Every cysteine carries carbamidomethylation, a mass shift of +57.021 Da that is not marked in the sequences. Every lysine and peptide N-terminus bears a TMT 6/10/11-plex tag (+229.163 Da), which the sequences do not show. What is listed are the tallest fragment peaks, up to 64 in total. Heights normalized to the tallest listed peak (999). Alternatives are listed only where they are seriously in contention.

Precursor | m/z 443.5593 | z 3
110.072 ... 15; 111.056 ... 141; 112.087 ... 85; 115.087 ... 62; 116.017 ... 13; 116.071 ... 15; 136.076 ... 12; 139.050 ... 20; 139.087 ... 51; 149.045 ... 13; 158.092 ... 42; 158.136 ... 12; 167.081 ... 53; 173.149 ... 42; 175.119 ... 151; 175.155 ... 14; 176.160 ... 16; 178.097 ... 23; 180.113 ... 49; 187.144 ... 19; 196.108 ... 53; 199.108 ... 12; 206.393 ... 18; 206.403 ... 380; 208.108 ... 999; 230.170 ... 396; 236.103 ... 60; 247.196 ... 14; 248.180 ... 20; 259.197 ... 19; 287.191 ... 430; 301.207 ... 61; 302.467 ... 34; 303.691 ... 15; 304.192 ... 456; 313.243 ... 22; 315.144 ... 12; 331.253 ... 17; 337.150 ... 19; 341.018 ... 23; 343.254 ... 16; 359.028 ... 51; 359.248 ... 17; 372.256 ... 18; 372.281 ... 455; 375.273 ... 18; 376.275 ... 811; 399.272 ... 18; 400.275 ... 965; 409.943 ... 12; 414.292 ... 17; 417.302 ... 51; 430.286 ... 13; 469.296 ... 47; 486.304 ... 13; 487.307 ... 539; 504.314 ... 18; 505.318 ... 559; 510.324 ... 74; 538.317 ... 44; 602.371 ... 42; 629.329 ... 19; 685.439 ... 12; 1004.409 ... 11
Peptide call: GLCS[+79.9663]PEK [99%]
Share of listed intensity explained: 55%
Species: Homo sapiens
Observed mass: 1327.656 Da
Order not fixed by the main ion series: C3-S4
Identified fragments: 230.17 = tag ion, 259.20 = a1, 287.19 = b1, 359.25 = y1-NH3, 372.28 = a2, 376.28 = y1, 400.28 = b2, 487.31 = y2-H2O, 505.32 = y2, 602.37 = y3, 629.33 = b4-H3PO4

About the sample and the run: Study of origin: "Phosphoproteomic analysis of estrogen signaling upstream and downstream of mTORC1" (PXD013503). Origin (species): Homo sapiens. The sample: strain: MCF-7; material: cells; mixed conditions: estrogen; estrogen plus rapamycin. Data were collected on Q Exactive.